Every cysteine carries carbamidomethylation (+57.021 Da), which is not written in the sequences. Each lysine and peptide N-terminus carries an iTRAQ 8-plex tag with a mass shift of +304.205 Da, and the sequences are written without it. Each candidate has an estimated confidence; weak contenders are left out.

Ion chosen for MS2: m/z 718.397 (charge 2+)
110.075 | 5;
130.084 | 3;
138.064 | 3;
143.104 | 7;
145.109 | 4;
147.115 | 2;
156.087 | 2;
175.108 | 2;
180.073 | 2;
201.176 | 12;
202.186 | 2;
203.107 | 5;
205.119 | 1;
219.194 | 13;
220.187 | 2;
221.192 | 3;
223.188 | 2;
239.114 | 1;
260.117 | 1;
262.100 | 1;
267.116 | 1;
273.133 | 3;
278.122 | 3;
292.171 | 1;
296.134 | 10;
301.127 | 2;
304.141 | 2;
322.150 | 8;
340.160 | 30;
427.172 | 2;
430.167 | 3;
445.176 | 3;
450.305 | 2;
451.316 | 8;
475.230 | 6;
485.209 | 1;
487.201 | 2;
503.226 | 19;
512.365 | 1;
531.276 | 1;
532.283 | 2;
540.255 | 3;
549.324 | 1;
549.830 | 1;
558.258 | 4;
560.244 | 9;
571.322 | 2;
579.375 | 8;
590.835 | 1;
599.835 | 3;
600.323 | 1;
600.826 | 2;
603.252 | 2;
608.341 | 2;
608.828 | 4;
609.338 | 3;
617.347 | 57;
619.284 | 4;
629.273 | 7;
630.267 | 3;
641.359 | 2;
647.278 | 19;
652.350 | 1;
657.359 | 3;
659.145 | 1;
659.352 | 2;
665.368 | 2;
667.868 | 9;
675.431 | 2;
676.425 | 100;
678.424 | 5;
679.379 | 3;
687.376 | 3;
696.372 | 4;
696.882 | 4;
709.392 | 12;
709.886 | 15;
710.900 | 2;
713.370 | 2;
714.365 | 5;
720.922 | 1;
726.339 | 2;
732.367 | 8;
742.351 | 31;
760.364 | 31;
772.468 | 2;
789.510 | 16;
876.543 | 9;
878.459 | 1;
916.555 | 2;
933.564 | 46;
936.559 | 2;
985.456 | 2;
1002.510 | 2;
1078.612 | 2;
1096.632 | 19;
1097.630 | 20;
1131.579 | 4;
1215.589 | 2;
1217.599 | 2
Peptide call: no confident match
Measured neutral mass: 1434.779 Da

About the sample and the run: Derived from Mus musculus. Protease: trypsin. Analysis was carried out on 5800 TOF/TOF.